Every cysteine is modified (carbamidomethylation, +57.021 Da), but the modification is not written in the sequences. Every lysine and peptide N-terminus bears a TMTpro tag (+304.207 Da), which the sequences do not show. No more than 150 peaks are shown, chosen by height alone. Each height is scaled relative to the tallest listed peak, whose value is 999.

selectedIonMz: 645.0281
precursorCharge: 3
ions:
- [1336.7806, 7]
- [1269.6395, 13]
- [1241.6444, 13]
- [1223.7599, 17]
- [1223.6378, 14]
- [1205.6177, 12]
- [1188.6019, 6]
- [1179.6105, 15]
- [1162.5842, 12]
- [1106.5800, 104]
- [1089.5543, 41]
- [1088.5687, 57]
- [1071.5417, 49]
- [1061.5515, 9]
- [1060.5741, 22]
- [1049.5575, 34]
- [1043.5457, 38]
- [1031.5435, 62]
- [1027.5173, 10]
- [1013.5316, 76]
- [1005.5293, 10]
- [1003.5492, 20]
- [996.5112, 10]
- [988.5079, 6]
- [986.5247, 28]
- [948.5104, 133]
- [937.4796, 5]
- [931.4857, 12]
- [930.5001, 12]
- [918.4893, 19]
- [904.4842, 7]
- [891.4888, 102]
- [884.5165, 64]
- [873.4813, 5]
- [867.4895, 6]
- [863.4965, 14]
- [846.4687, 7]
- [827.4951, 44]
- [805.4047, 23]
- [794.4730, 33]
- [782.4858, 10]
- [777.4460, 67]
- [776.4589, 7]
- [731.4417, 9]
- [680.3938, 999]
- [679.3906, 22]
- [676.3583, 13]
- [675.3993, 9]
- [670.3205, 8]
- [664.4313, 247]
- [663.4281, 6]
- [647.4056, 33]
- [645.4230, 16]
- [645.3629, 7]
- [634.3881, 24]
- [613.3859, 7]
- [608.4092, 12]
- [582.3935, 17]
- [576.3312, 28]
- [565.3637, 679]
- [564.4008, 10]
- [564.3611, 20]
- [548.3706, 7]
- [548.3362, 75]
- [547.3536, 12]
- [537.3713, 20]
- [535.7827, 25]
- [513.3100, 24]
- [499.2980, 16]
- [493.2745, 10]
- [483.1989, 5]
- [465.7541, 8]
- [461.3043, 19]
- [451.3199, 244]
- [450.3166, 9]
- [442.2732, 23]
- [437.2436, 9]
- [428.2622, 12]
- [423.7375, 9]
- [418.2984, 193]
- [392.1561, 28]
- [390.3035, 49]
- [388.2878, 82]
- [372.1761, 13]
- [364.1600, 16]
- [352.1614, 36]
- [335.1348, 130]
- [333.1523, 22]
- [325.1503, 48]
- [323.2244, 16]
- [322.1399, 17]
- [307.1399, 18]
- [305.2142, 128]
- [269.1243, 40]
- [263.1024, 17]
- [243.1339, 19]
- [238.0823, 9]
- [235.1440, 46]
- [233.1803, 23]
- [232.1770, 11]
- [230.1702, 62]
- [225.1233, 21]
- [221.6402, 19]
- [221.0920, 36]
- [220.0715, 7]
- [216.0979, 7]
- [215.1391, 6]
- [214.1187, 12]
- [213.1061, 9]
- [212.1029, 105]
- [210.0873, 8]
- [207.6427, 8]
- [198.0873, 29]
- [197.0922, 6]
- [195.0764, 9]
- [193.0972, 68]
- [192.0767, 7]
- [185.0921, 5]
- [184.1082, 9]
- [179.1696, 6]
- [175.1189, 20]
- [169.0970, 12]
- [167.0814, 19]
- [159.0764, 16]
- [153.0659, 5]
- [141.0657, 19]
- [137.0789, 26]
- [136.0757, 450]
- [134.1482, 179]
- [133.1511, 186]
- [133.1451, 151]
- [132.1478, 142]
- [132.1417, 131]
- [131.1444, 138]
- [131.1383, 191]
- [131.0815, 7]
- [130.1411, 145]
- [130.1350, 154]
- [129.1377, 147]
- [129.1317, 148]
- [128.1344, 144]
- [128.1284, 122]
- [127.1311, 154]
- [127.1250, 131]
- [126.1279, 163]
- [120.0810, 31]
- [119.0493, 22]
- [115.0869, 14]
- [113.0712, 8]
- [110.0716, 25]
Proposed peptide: LFDPNGTGYVNK (near certain)
Modified residues: only the fixed ones; Theoretical neutral mass: 1932.0602 Da; Intensity explained: 80%; Bonds covered: 10 of 11; Organism: Python bivittatus; Stretches of unproven order: V10-N11
What each peak is:
- 120.0810: imm. F
- 126.1279: reporter ion
- 127.1250: reporter ion
- 127.1311: reporter ion
- 128.1284: reporter ion
- 128.1344: reporter ion
- 129.1317: reporter ion
- 129.1377: reporter ion
- 130.1350: reporter ion
- 130.1411: reporter ion
- 131.0815: internal GT-CO
- 131.1383: reporter ion
- 131.1444: reporter ion
- 132.1417: reporter ion
- 132.1478: reporter ion
- 133.1451: reporter ion
- 133.1511: reporter ion
- 134.1482: reporter ion
- 136.0757: imm. Y
- 137.0789: imm. Y iso1
- 141.0657: internal GT-H2O
- 159.0764: internal GT
- 184.1082: internal PN-CO
- 193.0972: internal GY-CO
- 198.0873: internal GTG-H2O
- 212.1029: internal PN
- 213.1061: internal PN iso1
- 214.1187: internal VN
- 216.0979: internal GTG
- 221.0920: internal GY
- 263.1024: internal FD
- 269.1243: internal PNG
- 305.2142: whole tag
- 322.1399: internal TGY
- 390.3035: a1
- 418.2984: b1
- 451.3199: y1
- 537.3713: a2
- 547.3536: b2-H2O
- 548.3362: y2-NH3
- 565.3637: b2
- 647.4056: y3-NH3
- 664.4313: y3
- 680.3938: b3
- 777.4460: b4
- 827.4951: y4
- 863.4965: a5
- 867.4895: y5-NH3
- 873.4813: b5-H2O
- 884.5165: y5
- 891.4888: b5
- 930.5001: b6-H2O
- 931.4857: b6-NH3
- 948.5104: b6
- 1031.5435: b7-H2O
- 1049.5575: b7
- 1088.5687: b8-H2O
- 1089.5543: b8-NH3
- 1106.5800: b8
- 1241.6444: a9
- 1269.6395: b9

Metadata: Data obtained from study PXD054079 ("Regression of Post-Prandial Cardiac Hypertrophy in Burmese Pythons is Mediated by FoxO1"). The sample comes from Python bivittatus. Recorded for this sample: material: heart ventricle tissue; mixed: pooled feeding timepoints (TMT multiplex). Protein digestion was performed with trypsin. Recorded on Q Exactive HF-X. The software merged each recognised isotope cluster into one peak at charge 1.